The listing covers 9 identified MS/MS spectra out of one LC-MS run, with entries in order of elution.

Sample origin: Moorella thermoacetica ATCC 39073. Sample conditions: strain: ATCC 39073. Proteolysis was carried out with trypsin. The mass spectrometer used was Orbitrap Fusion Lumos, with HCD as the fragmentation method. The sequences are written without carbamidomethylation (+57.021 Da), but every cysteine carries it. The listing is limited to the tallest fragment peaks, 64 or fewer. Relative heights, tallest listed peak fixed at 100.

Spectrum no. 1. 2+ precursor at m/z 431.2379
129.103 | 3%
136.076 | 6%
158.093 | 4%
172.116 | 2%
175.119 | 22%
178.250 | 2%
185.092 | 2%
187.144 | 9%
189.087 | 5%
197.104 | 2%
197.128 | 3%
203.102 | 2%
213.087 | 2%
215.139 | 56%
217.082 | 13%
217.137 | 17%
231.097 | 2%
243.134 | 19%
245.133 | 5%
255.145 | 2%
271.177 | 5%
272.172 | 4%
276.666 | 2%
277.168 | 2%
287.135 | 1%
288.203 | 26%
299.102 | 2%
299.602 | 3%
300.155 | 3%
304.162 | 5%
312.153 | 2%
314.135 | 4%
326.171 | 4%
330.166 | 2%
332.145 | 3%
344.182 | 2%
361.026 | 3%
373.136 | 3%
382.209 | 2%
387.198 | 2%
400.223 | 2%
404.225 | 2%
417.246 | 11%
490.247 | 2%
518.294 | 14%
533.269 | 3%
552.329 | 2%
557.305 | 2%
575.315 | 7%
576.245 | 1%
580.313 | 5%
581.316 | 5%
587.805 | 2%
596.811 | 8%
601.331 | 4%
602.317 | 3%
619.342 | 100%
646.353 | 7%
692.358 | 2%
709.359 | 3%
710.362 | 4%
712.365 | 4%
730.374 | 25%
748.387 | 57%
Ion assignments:
175.12  y1
288.20  y2
417.25  y3
518.29  y4
619.34  y5
748.39  y6
243.13  b2
344.18  b3
158.09  y1-NH3
271.18  y2-NH3
400.22  y3-NH3
601.33  y5-H2O
602.32  y5-NH3
730.37  y6-H2O
326.17  b3-H2O
215.14  a2
185.09  internal TT-H2O
203.10  internal TT
213.09  internal ET-H2O
231.10  internal ET
314.14  internal ETT-H2O
332.15  internal ETT
Proposed sequence: IETTELR
Confidence in the match: near certain
Molecular formula: C36H64N10O14; Precursor error: +1.0 ppm; Cleavages seen: 6 of 6; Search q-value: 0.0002; Measured neutral mass: 860.461 Da; Order taken from the database: none

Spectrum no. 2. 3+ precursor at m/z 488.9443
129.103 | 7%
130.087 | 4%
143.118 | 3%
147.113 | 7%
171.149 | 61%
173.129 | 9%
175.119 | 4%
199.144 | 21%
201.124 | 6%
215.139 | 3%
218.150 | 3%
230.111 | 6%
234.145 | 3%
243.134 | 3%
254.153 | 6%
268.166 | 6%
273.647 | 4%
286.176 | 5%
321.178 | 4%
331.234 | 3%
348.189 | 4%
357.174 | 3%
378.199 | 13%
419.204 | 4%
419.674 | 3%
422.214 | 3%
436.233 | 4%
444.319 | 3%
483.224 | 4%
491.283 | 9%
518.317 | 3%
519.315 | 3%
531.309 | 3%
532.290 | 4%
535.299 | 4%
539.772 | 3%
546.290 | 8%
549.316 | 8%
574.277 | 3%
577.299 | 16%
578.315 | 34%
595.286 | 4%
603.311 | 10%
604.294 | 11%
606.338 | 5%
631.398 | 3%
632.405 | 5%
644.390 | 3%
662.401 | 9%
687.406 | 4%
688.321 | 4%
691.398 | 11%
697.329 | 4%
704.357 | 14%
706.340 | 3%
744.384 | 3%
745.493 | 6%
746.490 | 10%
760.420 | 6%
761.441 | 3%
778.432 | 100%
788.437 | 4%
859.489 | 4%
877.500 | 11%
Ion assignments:
147.11  y1
218.15  y2
331.23  y3
444.32  y4
687.41  y6
859.49  y8
422.21  b4
535.30  b5
606.34  b6
129.10  y1-H2O
130.09  y1-NH3
201.12  y2-NH3
143.12  a2
436.23  internal AHNL
Proposed sequence: VAHNLAATNELLAK
Confidence in the match: near certain
Molecular formula: C64H109N19O20; Precursor error: +1.0 ppm; Cleavages seen: 8 of 13; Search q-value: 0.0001; Measured neutral mass: 1463.811 Da; Order taken from the database: V1-N4, A7-T8, N9-E10
Probable second peptide in the scan: VVSISLGSSK/2 at m/z 488.79, with b2 199.14, y2 234.15, b3 286.18, y3 321.18, y4 378.20, y5 491.28, y6 578.32, y7 691.40, y8 778.43, y9 877.50

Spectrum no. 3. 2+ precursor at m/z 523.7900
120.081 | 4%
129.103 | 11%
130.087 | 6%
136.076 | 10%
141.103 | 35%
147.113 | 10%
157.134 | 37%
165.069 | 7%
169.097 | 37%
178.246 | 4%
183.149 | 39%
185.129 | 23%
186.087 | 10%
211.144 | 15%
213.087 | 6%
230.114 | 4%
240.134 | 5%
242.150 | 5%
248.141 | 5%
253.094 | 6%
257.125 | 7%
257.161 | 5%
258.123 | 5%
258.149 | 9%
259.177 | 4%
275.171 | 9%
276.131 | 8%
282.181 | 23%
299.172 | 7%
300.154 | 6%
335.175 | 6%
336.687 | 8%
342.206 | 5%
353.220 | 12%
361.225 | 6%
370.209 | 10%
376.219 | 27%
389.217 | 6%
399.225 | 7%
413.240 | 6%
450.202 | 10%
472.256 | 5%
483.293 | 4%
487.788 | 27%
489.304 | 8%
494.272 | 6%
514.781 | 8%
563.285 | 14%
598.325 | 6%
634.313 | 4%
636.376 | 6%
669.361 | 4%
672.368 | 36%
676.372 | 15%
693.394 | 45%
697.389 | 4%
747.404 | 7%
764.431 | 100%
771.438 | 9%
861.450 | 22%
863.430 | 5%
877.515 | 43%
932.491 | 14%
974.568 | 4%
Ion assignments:
672.37  y6
336.69  y6^2
771.44  y7
276.13  b2
472.26  b4
258.12  b2-H2O
248.14  a2
514.78  p-H2O^2
120.08  imm(F)
Proposed sequence: QFVPTELGR
Confidence in the match: very likely
Molecular formula: C47H75N13O14; Precursor error: +9.4 ppm; Cleavages seen: 3 of 8; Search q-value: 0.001; Measured neutral mass: 1045.565 Da; Order taken from the database: Q1-F2, T5-R9
Probable second peptide in the scan: APIAGFITQK/2 at m/z 523.31, with y1 147.11, b2 169.10, y2 275.17, b3 282.18, b4 353.22, y3 376.22, y4 489.30, y5 636.38, y6 693.39, y7 764.43, y8 877.52, y9 974.57

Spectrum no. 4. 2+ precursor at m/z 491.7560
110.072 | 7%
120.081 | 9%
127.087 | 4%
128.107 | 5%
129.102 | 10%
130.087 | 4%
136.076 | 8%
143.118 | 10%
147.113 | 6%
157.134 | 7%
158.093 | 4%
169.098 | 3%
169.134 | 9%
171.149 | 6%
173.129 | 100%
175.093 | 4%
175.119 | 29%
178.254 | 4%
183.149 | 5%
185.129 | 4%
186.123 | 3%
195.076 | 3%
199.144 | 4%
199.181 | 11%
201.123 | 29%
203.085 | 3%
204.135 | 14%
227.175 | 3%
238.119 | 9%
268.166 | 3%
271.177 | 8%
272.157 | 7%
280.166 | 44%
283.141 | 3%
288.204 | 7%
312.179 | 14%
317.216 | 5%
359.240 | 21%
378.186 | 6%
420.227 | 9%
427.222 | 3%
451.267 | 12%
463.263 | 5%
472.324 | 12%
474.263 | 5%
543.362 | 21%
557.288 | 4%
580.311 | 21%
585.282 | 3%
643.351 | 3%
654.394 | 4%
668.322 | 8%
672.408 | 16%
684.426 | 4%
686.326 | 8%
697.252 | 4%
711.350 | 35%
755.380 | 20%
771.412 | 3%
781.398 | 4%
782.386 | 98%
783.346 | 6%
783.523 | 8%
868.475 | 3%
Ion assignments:
175.12  y1
288.20  y2
451.27  y3
580.31  y4
711.35  y5
782.39  y6
201.12  b2
158.09  y1-NH3
271.18  y2-NH3
173.13  a2
157.13  internal LA-CO
185.13  internal LA
203.09  internal AM
136.08  imm(Y)
Proposed sequence: SLAMEYIR
Confidence in the match: near certain
Molecular formula: C43H71N11O13S; Precursor error: +2.1 ppm; Cleavages seen: 6 of 7; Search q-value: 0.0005; Protein match: ABC transporter related protein (Moth_1975, Q2RH16); Measured neutral mass: 981.497 Da; Order taken from the database: S1-L2

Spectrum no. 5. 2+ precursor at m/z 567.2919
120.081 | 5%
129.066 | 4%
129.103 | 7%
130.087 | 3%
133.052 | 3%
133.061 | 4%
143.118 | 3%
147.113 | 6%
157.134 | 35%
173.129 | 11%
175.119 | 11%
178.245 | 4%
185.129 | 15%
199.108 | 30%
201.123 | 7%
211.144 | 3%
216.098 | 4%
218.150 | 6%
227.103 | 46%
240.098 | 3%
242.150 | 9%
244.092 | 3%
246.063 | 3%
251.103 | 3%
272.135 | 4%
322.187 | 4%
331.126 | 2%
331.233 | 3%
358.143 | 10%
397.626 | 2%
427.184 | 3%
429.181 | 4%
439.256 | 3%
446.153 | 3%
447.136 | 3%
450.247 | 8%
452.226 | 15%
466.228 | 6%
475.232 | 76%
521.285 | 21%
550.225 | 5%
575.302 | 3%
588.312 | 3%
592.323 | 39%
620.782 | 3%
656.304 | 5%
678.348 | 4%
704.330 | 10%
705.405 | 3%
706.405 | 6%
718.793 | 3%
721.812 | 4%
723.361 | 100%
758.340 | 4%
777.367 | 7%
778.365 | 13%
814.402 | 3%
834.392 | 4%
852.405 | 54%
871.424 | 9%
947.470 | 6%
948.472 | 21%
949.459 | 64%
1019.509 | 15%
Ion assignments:
175.12  y1
322.19  y2
450.25  y3
521.29  y4
592.32  y5
723.36  y6
852.41  y7
949.46  y8
475.23  y8^2
185.13  b2
834.39  y7-H2O
466.23  y8-H2O^2
157.13  a2
199.11  internal PE-CO
211.14  internal LP
227.10  internal PE
358.14  internal PEM
429.18  internal PEMA
120.08  imm(F)
Proposed sequence: ALPEMAAQFR
Confidence in the match: near certain
Molecular formula: C50H80N14O14S; Precursor error: -0.6 ppm; Cleavages seen: 8 of 9; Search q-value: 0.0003; Measured neutral mass: 1132.569 Da; Order taken from the database: A1-L2

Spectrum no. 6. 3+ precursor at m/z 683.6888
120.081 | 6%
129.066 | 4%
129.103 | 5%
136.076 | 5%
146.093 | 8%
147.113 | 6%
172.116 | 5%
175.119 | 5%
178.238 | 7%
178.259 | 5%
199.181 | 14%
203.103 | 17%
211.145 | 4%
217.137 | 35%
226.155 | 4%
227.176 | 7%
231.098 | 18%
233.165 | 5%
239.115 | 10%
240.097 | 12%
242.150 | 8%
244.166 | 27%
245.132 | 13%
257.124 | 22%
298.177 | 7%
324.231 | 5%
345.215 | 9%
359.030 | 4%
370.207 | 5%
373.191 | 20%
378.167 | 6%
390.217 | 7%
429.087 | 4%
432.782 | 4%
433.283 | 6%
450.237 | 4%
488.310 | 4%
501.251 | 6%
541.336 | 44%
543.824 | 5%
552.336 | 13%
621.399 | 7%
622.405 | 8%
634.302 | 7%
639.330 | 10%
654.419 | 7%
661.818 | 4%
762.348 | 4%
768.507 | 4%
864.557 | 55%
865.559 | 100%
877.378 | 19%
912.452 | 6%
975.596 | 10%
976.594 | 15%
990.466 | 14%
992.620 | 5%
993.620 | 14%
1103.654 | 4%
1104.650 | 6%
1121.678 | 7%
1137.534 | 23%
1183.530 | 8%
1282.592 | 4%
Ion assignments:
147.11  y1
244.17  y2
1183.53  y11
1282.59  y12
227.18  b2
129.10  y1-H2O
226.16  y2-H2O
199.18  a2
Proposed sequence: ILEAGAVLVGGHSIEDDEPK
Confidence in the match: very likely
Molecular formula: C89H145N23O32; Precursor error: +1.0 ppm; Cleavages seen: 5 of 19; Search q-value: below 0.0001; Measured neutral mass: 2048.045 Da; Order taken from the database: E3-L8, G10-E18
Probable second peptide in the scan: TEFLDDELEEK/2 at m/z 684.32, with b2 231.10, b3 378.17, y6 762.35, y7 877.38, y8 990.47, y9 1137.53

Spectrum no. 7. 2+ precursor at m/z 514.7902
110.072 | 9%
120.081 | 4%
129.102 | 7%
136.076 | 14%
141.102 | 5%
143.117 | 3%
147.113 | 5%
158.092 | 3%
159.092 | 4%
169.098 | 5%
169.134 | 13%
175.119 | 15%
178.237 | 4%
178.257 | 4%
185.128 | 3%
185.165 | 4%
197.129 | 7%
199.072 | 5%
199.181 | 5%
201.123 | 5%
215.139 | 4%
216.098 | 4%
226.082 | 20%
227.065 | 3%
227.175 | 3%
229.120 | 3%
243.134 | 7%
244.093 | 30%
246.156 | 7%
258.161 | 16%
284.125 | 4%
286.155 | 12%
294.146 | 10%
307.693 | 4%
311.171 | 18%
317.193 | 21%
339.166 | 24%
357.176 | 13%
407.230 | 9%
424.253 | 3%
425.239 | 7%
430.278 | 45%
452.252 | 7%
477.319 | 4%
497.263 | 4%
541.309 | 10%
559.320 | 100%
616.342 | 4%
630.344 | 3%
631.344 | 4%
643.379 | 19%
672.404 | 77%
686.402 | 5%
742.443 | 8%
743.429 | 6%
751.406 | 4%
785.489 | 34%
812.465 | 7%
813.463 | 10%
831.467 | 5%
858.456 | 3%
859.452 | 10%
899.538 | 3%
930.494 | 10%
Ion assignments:
175.12  y1
246.16  y2
317.19  y3
430.28  y4
559.32  y5
672.40  y6
785.49  y7
899.54  y8
244.09  b2
357.18  b3
158.09  y1-NH3
541.31  y5-H2O
226.08  b2-H2O
227.07  b2-NH3
339.17  b3-H2O
452.25  b4-H2O
216.10  a2
185.13  internal IA
199.18  internal LL-CO
215.14  internal LE-CO
227.18  internal LL
243.13  internal LE
Proposed sequence: ENLLEIAAR
Confidence in the match: near certain
Molecular formula: C44H77N13O15; Precursor error: -0.4 ppm; Cleavages seen: 8 of 8; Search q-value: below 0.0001; Measured neutral mass: 1027.566 Da; Order taken from the database: none

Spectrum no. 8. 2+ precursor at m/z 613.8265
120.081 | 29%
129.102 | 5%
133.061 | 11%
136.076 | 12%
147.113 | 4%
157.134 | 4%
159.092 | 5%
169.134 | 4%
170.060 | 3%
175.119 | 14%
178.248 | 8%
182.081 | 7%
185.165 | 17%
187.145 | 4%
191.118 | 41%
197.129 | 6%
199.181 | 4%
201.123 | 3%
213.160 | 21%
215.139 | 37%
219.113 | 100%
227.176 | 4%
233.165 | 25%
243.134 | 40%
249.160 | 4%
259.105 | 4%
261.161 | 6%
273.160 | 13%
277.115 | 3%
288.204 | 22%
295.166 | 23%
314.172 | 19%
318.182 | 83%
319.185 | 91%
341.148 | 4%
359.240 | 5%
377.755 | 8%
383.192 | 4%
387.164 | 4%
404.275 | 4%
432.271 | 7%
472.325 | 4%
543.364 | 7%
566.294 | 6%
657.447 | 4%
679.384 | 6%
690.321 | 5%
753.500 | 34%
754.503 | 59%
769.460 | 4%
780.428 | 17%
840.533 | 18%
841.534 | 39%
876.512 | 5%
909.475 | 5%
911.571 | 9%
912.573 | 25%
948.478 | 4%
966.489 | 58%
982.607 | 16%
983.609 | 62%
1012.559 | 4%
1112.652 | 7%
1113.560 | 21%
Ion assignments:
175.12  y1
288.20  y2
566.29  y4
679.38  y5
780.43  y6
909.48  y7
966.49  y8
1113.56  y9
261.16  b2
318.18  b3
948.48  y8-H2O
233.17  a2
120.08  imm(F)
136.08  imm(Y)
Proposed sequence: IFGETLYDLR
Confidence in the match: near certain
Molecular formula: C57H87N13O17; Precursor error: +3.4 ppm; Cleavages seen: 8 of 9; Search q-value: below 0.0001; Measured neutral mass: 1225.638 Da; Order taken from the database: Y7-D8
Probable second peptide in the scan: LEAASPLAILAR/2 at m/z 612.87, with b2 243.13, b3 314.17, y3 359.24, y4 472.33, y5 543.36, y7 753.50, y8 840.53, y9 911.57, y10 982.61

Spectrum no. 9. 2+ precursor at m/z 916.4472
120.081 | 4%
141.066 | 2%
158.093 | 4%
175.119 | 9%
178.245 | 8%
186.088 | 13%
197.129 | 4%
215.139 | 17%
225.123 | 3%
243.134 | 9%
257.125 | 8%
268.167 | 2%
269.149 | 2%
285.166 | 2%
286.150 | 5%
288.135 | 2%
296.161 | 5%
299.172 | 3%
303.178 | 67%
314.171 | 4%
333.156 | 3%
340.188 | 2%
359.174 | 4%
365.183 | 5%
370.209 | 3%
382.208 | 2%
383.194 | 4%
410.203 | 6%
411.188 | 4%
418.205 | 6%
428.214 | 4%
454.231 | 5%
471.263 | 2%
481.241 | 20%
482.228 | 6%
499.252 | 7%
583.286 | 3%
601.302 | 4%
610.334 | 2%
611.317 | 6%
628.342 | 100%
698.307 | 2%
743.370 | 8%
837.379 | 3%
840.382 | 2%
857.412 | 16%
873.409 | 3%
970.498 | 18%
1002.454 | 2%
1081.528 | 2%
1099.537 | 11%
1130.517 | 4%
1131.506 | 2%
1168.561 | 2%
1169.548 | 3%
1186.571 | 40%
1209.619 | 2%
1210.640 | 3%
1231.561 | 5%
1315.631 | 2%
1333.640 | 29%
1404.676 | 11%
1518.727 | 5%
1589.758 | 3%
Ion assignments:
175.12  y1
303.18  y2
418.21  y3
628.34  y5
743.37  y6
857.41  y7
970.50  y8
1099.54  y9
1186.57  y10
1333.64  y11
1404.68  y12
1518.73  y13
1589.76  y14
243.13  b2
314.17  b3
428.21  b4
499.25  b5
158.09  y1-NH3
285.17  y2-H2O
286.15  y2-NH3
610.33  y5-H2O
611.32  y5-NH3
840.38  y7-NH3
1081.53  y9-H2O
1168.56  y10-H2O
1169.55  y10-NH3
1315.63  y11-H2O
225.12  b2-H2O
296.16  b3-H2O
410.20  b4-H2O
411.19  b4-NH3
481.24  b5-H2O
482.23  b5-NH3
215.14  a2
186.09  internal AN
257.13  internal ANA
299.17  internal LAN
333.16  internal NAF
370.21  internal LANA
454.23  internal PIDQ
120.08  imm(F)
Proposed sequence: ELANAFSELNDPIDQR
Confidence in the match: near certain
Molecular formula: C78H122N22O29; Precursor error: +2.8 ppm; Cleavages seen: 13 of 15; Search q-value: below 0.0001; Measured neutral mass: 1830.880 Da; Order taken from the database: E1-L2, P12-I13